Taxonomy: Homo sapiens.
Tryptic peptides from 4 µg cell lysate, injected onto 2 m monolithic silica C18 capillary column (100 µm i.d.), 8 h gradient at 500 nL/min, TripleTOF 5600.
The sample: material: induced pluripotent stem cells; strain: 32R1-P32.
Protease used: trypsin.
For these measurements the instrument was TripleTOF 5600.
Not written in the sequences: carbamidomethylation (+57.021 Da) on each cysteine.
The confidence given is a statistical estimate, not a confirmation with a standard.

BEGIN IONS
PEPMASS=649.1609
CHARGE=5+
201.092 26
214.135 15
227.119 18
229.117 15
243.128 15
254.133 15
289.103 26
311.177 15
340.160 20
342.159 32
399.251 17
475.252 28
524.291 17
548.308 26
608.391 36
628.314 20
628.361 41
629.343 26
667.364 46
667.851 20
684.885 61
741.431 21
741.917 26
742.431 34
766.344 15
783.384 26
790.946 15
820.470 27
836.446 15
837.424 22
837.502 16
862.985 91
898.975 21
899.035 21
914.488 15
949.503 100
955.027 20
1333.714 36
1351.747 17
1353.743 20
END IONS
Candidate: LQRPLPEDLAEALASGVILCQLANQLRPR
Estimated confidence: probable, 90%
Formula: C141H241N43O42S | Theoretical neutral mass: 3240.7765 Da | Precursor mass error: -2.6 ppm | Share of listed intensity explained: 45% | Bond coverage: 7 of 28 | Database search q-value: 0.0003 | Taxon: Homo sapiens | Measured neutral mass: 3240.768 Da | Residues whose order the peaks leave open: L1-L5, P6-D8, L9-A12, L13-A14, S15-G16, L19-R29
Marked peaks:
- int(DL), 229.117
- b8++, 475.252
- b5+, 608.391
- b12++, 667.364
- y11++, 684.885
- y12++, 741.431
- y13++, 790.946
- y15++, 862.985
- b8+, 949.503
- y17++, 955.027
- b12+, 1333.714
- y11-NH3+, 1351.747